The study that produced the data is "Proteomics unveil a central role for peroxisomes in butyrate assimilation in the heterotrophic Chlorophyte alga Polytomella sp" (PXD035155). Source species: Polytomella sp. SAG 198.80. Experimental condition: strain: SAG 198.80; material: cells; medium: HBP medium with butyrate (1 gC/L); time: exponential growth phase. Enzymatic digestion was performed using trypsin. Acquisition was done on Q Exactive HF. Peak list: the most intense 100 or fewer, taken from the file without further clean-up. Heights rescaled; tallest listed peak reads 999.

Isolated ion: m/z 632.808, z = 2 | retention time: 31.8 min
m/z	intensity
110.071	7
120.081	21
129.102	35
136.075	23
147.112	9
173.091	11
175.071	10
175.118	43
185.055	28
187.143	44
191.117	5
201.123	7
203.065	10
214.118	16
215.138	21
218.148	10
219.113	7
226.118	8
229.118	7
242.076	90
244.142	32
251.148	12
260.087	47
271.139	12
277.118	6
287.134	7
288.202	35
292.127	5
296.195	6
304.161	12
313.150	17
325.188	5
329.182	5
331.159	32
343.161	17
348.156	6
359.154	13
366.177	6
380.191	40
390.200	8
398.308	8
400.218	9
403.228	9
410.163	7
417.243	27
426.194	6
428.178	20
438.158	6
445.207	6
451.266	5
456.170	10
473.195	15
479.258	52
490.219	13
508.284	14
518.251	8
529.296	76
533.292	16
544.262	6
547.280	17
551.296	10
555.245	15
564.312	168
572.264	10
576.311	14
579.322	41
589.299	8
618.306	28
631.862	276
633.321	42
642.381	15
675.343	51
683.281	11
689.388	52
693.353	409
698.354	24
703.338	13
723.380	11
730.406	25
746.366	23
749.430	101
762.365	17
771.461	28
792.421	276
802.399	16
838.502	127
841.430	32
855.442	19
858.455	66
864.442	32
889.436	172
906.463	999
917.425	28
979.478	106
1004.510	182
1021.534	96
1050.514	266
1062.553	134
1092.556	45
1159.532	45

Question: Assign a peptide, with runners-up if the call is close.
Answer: DSGVNVEFLER
Estimated probability: 0.99
Other contenders: none in contention

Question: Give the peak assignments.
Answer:
175.12  y1
304.16  y2
417.24  y3
564.31  y4
693.35  y5
792.42  y6
906.46  y7
1062.55  y9
203.07  b2
260.09  b3
359.15  b4
473.20  b5
572.26  b6
287.13  y2-17
400.22  y3-17
547.28  y4-17
675.34  y5-18
889.44  y7-17
185.06  b2-18
242.08  b3-18
456.17  b5-17
175.07  a2
331.16  a4
201.12  internal VE-28
214.12  internal VN
229.12  internal VE
271.14  internal GVN
277.12  internal EF
343.16  internal NVE
390.20  internal EFL
120.08  imm F

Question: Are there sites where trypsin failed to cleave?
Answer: None were missed.

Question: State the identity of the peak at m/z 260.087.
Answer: The peak at m/z 260.087 comes from b3, that is, the first 3 residues (DSG), charge 1+.

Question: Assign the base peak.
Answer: m/z 906.463 is identified as y7, representing the last 7 residues (NVEFLER), charge 1+.

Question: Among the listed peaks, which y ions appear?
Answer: y1, y2, y3, y4, y5, y6, y7 and y9.